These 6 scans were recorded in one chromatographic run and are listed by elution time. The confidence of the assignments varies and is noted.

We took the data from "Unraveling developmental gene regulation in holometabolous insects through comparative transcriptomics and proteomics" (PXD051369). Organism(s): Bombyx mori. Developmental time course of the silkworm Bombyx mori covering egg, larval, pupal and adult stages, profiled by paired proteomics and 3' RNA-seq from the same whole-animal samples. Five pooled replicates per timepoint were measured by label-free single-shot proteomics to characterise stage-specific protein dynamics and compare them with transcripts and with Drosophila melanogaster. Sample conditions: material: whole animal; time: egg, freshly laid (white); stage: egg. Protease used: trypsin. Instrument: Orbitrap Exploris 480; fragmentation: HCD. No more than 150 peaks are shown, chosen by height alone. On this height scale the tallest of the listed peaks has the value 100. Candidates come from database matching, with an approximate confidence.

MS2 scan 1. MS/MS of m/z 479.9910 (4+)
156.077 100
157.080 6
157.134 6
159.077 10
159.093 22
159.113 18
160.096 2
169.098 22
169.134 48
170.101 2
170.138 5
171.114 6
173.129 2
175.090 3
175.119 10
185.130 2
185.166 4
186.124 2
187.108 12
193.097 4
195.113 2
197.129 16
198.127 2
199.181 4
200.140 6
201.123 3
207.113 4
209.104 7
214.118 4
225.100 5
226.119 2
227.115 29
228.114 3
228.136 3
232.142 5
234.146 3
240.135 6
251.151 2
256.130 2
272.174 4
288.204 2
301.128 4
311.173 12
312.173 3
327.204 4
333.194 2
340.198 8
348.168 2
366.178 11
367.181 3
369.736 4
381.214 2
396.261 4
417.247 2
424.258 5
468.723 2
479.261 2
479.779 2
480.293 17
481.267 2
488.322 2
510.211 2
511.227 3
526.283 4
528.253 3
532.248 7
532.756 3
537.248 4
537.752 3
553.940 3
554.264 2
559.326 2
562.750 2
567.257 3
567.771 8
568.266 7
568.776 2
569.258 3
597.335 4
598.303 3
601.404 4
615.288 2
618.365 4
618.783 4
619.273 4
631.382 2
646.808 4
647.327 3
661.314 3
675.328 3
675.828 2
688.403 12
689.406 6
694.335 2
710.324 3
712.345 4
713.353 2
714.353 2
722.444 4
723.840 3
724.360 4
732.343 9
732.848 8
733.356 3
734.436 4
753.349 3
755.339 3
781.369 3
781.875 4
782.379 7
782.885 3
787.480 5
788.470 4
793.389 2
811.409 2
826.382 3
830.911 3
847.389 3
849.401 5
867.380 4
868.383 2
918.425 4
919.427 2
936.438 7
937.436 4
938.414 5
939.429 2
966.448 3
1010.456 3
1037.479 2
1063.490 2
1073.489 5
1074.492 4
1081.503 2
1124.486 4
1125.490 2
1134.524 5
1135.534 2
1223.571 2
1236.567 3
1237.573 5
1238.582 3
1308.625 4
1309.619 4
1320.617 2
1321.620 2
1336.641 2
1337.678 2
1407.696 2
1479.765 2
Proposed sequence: VSAPVNLYHSHDAWLAH (confidence 0.99)
Peak labels:
- 156.077: y1
- 227.115: y2
- 340.198: y3
- 526.283: y4
- 712.345: y6
- 849.401: y7
- 936.438: y8
- 468.723: y8++
- 1073.489: y9
- 537.248: y9++
- 1236.567: y10
- 618.783: y10++
- 675.328: y11++
- 732.343: y12++
- 781.875: y13++
- 553.940: y14+++
- 187.108: b2
- 1320.617: b12
- 209.104: y2-H2O
- 694.335: y6-H2O
- 918.425: y8-H2O
- 528.253: y9-H2O++
- 723.840: y12-NH3++
- 169.098: b2-H2O
- 240.135: b3-H2O
- 159.113: a2
- 157.134: int(LA-CO)
- 159.077: int(SA)
- 169.134: int(PV-CO)
- 185.130: int(LA)
- 186.124: int(VN-CO)
- 197.129: int(PV)
- 200.140: int(NL-CO)
- 214.118: int(VN)
- 225.100: int(HS)
- 228.136: int(NL)
- 256.130: int(SAP)
- 301.128: int(YH)
- 311.173: int(PVN)
- 327.204: int(VNL)
- 424.258: int(PVNL)
- 510.211: int(HDAW)
- 159.093: immonium W
- 157.080: y1 13C
- 160.096: immonium W 13C
- 170.101: b2-H2O 13C
- 170.138: int(PV-CO) 13C
- 312.173: int(PVN) 13C
- 537.752: y9++ 13C
- 675.828: y11++ 13C
- 713.353: y6 13C
- 714.353: y6 13C2
- 732.848: y12++ 13C
- 782.379: y13++ 13C
- 782.885: y13++ 13C2
- 919.427: y8-H2O 13C
- 937.436: y8 13C
- 1074.492: y9 13C
- 1321.620: b12 13C

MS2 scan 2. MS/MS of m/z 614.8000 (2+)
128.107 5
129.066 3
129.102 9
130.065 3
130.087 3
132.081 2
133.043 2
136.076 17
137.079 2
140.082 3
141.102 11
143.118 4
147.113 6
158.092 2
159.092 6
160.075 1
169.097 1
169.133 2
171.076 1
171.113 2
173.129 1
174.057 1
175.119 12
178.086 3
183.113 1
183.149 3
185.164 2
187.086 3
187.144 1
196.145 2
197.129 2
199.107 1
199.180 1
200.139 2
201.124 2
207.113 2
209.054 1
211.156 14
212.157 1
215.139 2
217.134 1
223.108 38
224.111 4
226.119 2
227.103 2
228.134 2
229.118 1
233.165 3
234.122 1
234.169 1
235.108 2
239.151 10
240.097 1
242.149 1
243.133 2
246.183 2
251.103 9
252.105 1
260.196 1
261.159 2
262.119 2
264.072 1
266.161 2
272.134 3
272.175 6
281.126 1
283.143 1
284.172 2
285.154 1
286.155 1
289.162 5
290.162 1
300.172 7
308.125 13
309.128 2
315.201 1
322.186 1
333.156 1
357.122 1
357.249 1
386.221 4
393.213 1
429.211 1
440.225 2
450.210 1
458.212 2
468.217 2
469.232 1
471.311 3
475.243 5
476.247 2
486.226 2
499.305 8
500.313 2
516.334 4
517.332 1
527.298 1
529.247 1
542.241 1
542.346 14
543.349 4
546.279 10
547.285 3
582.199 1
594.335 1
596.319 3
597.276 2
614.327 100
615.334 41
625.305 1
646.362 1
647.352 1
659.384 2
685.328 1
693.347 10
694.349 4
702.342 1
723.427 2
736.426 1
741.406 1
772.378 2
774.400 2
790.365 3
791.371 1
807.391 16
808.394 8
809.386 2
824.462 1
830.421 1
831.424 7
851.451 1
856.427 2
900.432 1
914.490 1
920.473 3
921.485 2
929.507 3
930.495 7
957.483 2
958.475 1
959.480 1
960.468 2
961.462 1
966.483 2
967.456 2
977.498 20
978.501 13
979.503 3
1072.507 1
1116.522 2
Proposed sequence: SYGLNFAWNR via the M+1 peak (confidence 0.99)
Peak labels:
- 175.119: y1
- 289.162: y2
- 475.243: y3
- 546.279: y4
- 693.347: y5
- 807.391: y6
- 920.473: y7
- 977.498: y8
- 251.103: b2
- 308.125: b3
- 158.092: y1-NH3
- 272.134: y2-NH3
- 458.212: y3-NH3
- 529.247: y4-NH3
- 790.365: y6-NH3
- 960.468: y8-NH3
- 223.108: a2
- 143.118: int(GL-CO)
- 171.113: int(GL)
- 200.139: int(LN-CO)
- 228.134: int(LN)
- 234.122: int(NF-CO)
- 262.119: int(NF)
- 285.154: int(GLN)
- 333.156: int(NFA)
- 136.076: immonium Y
- 159.092: immonium W
- 137.079: immonium Y 13C
- 224.111: a2 13C
- 252.105: b2 13C
- 290.162: y2 13C
- 309.128: b3 13C
- 476.247: y3 13C
- 547.285: y4 13C
- 694.349: y5 13C
- 791.371: y6-NH3 13C
- 808.394: y6 13C
- 978.501: y8 13C
- 979.503: y8 13C2

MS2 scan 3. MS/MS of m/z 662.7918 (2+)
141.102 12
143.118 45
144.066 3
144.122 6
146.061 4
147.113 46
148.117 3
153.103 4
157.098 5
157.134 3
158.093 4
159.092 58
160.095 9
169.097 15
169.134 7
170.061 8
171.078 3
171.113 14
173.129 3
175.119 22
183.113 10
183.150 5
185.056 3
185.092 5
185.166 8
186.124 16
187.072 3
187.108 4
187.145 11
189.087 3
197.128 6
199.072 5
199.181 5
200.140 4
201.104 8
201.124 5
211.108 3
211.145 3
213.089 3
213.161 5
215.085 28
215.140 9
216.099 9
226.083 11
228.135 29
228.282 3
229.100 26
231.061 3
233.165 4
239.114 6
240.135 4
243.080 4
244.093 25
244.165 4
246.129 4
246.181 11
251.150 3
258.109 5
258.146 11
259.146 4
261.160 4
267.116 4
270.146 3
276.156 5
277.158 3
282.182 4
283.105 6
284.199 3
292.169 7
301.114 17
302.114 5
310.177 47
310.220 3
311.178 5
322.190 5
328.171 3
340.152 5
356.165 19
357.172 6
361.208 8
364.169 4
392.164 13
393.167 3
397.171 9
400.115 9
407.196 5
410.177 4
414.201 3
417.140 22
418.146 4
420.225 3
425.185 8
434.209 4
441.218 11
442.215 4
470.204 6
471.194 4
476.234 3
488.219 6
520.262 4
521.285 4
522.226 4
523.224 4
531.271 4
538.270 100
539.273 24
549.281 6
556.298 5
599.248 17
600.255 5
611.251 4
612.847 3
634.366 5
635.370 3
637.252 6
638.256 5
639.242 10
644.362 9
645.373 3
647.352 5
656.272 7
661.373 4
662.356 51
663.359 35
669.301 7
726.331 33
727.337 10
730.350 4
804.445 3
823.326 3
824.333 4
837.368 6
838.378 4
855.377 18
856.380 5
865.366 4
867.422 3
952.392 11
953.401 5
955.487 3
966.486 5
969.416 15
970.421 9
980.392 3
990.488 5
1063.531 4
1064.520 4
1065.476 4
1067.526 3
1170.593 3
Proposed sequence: C[+39.9949]VLNEGMPMYK (confidence 0.75)
Peak labels:
- 147.113: y1
- 310.177: y2
- 441.218: y3
- 538.270: y4
- 669.301: y5
- 726.331: y6
- 855.377: y7
- 969.416: y8
- 243.080: b2
- 356.165: b3
- 470.204: b4
- 599.248: b5
- 656.272: b6
- 292.169: y2-H2O
- 520.262: y4-H2O
- 837.368: y7-H2O
- 952.392: y8-NH3
- 1065.476: y9-NH3
- 639.242: b6-NH3
- 215.085: a2
- 328.171: a3
- 442.215: a4
- 283.105: int(NEG-H2O)
- 301.114: int(NEG)
- 392.164: int(PMY)
- 414.201: int(LNEG)
- 148.117: y1 13C
- 311.178: y2 13C
- 393.167: int(PMY) 13C
- 539.273: y4 13C
- 600.255: b5 13C
- 727.337: y6 13C
- 838.378: y7-H2O 13C
- 856.380: y7 13C
- 953.401: y8-NH3 13C
- 970.421: y8 13C

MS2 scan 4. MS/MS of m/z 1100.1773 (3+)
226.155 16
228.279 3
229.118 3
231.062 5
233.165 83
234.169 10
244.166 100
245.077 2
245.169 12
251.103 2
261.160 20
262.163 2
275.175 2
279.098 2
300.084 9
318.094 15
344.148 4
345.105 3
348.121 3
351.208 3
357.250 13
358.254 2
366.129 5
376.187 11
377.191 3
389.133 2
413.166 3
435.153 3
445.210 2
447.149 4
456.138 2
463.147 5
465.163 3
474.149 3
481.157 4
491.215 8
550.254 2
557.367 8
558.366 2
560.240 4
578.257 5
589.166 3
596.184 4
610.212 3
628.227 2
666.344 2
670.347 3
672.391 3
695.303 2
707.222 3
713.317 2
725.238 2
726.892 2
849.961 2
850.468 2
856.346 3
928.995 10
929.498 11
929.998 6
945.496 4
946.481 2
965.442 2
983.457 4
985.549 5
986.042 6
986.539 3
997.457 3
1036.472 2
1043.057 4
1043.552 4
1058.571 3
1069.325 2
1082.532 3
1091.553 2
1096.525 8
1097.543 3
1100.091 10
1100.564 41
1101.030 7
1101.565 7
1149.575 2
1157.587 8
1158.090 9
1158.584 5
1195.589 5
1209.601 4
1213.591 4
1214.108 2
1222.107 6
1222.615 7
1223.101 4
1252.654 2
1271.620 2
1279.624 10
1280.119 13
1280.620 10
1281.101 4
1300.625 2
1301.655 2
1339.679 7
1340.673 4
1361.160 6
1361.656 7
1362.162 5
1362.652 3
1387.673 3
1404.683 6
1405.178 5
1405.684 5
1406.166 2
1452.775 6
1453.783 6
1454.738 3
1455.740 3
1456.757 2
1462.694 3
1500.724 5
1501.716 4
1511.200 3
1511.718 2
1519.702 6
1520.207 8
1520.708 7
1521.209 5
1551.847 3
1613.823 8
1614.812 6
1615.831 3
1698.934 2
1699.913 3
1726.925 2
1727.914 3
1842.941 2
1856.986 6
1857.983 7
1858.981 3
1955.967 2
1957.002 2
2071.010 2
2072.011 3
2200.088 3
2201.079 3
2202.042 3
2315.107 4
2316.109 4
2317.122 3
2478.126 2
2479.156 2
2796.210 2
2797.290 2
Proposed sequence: FIDDSYDEDNDIGTFVISH[+57.0215]IGSEDSLLPK (confidence 0.90)
Peak labels:
- 244.166: y2
- 357.250: y3
- 557.367: y5
- 672.391: y6
- 945.496: y9
- 1058.571: y10
- 1252.654: y11
- 1339.679: y12
- 670.347: y12++
- 1452.775: y13
- 726.892: y13++
- 1551.847: y14
- 1698.934: y15
- 849.961: y15++
- 1856.986: y17
- 928.995: y17++
- 985.549: y18++
- 1043.057: y19++
- 1157.587: y21++
- 1222.107: y22++
- 1279.624: y23++
- 1361.160: y24++
- 1404.683: y25++
- 1519.702: y27++
- 261.160: b2
- 376.187: b3
- 491.215: b4
- 578.257: b5
- 856.346: b7
- 226.155: y2-H2O
- 1091.553: y20-NH3++
- 1213.591: y22-NH3++
- 1511.200: y27-NH3++
- 560.240: b5-H2O
- 233.165: a2
- 550.254: a5
- 229.118: int(ID)
- 231.062: int(DD)
- 245.077: int(DE)
- 251.103: int(SY)
- 279.098: int(YD)
- 300.084: int(DDS-H2O)
- 318.094: int(DDS)
- 344.148: int(IDD)
- 345.105: int(DND)
- 348.121: int(DSY-H2O)
- 366.129: int(DSY)
- 389.133: int(GSED)
- 474.149: int(DEDN)
- 481.157: int(DDSY)
- 234.169: a2 13C
- 245.169: y2 13C
- 262.163: b2 13C
- 358.254: y3 13C
- 377.191: b3 13C
- 558.366: y5 13C
- 850.468: y15++ 13C
- 929.498: y17++ 13C
- 929.998: y17++ 13C2
- 986.042: y18++ 13C
- 986.539: y18++ 13C2
- 1043.552: y19++ 13C
- 1158.090: y21++ 13C
- 1158.584: y21++ 13C2
- 1222.615: y22++ 13C
- 1280.119: y23++ 13C
- 1280.620: y23++ 13C2
- 1340.673: y12 13C
- 1361.656: y24++ 13C
- 1362.162: y24++ 13C2
- 1362.652: y24++ 13C3
- 1405.178: y25++ 13C
- 1405.684: y25++ 13C2
- 1453.783: y13 13C
- 1520.207: y27++ 13C
- 1520.708: y27++ 13C2
- 1521.209: y27++ 13C3
- 1857.983: y17 13C
- 1858.981: y17 13C2

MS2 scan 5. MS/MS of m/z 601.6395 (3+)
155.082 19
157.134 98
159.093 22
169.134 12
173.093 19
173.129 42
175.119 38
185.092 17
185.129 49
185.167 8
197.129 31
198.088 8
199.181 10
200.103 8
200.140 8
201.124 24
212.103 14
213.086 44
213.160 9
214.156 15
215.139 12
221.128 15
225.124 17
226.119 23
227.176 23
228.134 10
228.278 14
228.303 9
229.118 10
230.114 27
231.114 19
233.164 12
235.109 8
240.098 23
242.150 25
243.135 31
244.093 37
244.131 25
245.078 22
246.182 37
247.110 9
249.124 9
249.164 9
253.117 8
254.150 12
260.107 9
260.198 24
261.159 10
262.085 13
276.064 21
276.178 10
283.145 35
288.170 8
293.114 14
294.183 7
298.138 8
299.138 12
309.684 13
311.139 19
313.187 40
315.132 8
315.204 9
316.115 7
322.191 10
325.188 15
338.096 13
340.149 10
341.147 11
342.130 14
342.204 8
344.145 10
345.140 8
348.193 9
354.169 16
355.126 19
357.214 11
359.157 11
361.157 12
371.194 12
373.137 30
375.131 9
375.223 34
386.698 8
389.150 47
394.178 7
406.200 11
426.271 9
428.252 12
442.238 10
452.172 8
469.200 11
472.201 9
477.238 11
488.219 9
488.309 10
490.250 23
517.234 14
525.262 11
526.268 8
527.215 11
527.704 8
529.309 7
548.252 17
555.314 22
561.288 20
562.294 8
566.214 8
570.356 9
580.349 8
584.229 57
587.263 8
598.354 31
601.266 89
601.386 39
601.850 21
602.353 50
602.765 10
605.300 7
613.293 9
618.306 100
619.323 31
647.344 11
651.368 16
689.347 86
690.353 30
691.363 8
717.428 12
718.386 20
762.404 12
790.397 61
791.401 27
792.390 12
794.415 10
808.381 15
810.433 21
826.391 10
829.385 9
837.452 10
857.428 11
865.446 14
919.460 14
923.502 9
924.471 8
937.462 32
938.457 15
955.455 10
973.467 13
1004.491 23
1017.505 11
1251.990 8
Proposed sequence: ALQLEYFFTAGADEVK via the M+1 peak (confidence 0.99)
Peak labels:
- 246.182: y2
- 375.223: y3
- 490.250: y4
- 561.288: y5
- 618.306: y6
- 689.347: y7
- 790.397: y8
- 937.462: y9
- 185.129: b2
- 313.187: b3
- 426.271: b4
- 555.314: b5
- 865.446: b7
- 357.214: y3-H2O
- 386.698: y8-H2O++
- 919.460: y9-H2O
- 857.428: y15-NH3++
- 157.134: a2
- 837.452: a7
- 200.103: int(AGA)
- 212.103: int(TAG-H2O)
- 230.114: int(TAG)
- 244.093: int(GAD)
- 315.132: int(AGAD)
- 316.115: int(ADE)
- 344.145: int(DEV)
- 371.194: int(QLE)
- 373.137: int(GADE)
- 406.200: int(LEY)
- 562.294: y5 13C
- 690.353: y7 13C
- 791.401: y8 13C
- 938.457: y9 13C

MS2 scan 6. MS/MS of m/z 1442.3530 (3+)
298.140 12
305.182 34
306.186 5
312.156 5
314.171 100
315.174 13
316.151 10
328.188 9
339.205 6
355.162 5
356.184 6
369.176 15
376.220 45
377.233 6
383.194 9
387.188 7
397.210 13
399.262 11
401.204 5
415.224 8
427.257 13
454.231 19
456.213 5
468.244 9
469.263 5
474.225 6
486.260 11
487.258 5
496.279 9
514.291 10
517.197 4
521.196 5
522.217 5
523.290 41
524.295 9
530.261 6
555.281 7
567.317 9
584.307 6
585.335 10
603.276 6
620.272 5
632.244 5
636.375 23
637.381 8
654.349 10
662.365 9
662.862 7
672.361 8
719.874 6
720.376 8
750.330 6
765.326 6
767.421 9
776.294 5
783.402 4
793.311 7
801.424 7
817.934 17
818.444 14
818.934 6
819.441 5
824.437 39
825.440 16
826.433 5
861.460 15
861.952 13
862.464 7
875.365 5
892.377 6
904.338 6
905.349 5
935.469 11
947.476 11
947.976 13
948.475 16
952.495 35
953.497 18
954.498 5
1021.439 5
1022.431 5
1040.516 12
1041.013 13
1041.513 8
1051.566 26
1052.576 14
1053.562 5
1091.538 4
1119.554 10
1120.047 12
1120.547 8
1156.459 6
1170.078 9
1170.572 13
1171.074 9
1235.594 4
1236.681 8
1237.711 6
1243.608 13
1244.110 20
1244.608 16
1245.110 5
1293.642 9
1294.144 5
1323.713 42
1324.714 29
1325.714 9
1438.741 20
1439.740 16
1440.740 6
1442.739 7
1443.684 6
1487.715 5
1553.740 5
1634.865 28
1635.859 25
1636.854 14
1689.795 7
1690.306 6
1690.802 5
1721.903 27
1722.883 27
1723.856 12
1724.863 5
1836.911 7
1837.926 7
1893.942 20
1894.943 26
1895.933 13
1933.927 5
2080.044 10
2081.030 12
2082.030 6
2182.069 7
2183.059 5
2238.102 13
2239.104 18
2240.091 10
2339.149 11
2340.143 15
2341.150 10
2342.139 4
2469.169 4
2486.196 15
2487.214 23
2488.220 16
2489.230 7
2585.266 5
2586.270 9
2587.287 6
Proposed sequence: VVDLSASFEGSQDQNYVFTGTWGDSPVDSK[+57.0215]VQGMLFAGTK (confidence 0.90)
Peak labels:
- 305.182: y3
- 376.220: y4
- 523.290: y5
- 636.375: y6
- 767.421: y7
- 824.437: y8
- 952.495: y9
- 1051.566: y10
- 1236.681: y11
- 1323.713: y12
- 662.365: y12++
- 1438.741: y13
- 719.874: y13++
- 1634.865: y15
- 817.934: y15++
- 1721.903: y16
- 861.460: y16++
- 1836.911: y17
- 1893.942: y18
- 947.476: y18++
- 2080.044: y19
- 1040.516: y19++
- 2238.102: y21
- 1119.554: y21++
- 2339.149: y22
- 1170.078: y22++
- 2486.196: y23
- 1243.608: y23++
- 2585.266: y24
- 314.171: b3
- 427.257: b4
- 514.291: b5
- 585.335: b6
- 672.361: b7
- 935.469: y9-NH3
- 468.244: y9-NH3++
- 2469.169: y23-NH3
- 496.279: b5-H2O
- 567.317: b6-H2O
- 654.349: b7-H2O
- 801.424: b8-H2O
- 399.262: a4
- 298.140: int(DLS-H2O)
- 312.156: int(PVD)
- 316.151: int(DLS)
- 328.188: int(VDL)
- 387.188: int(DLSA)
- 584.307: int(PVDSK[+57.0215])
- 306.186: y3 13C
- 315.174: b3 13C
- 524.295: y5 13C
- 637.381: y6 13C
- 662.862: y12++ 13C
- 720.376: y13++ 13C
- 825.440: y8 13C
- 947.976: y18++ 13C
- 948.475: y18++ 13C2
- 953.497: y9 13C
- 954.498: y9 13C2
- 1041.013: y19++ 13C
- 1041.513: y19++ 13C2
- 1052.576: y10 13C
- 1120.047: y21++ 13C
- 1120.547: y21++ 13C2
- 1170.572: y22++ 13C
- 1171.074: y22++ 13C2
- 1244.110: y23++ 13C
- 1244.608: y23++ 13C2
- 1245.110: y23++ 13C3
- 1324.714: y12 13C
- 1325.714: y12 13C2
- 1439.740: y13 13C
- 1440.740: y13 13C2
- 1635.859: y15 13C
- 1636.854: y15 13C2
- 1837.926: y17 13C
- 1894.943: y18 13C
- 1895.933: y18 13C2
- 2081.030: y19 13C
- 2082.030: y19 13C2
- 2239.104: y21 13C
- 2240.091: y21 13C2
- 2340.143: y22 13C
- 2341.150: y22 13C2
- 2342.139: y22 13C3
- 2487.214: y23 13C
- 2488.220: y23 13C2
- 2489.230: y23 13C3
- 2586.270: y24 13C
- 2587.287: y24 13C2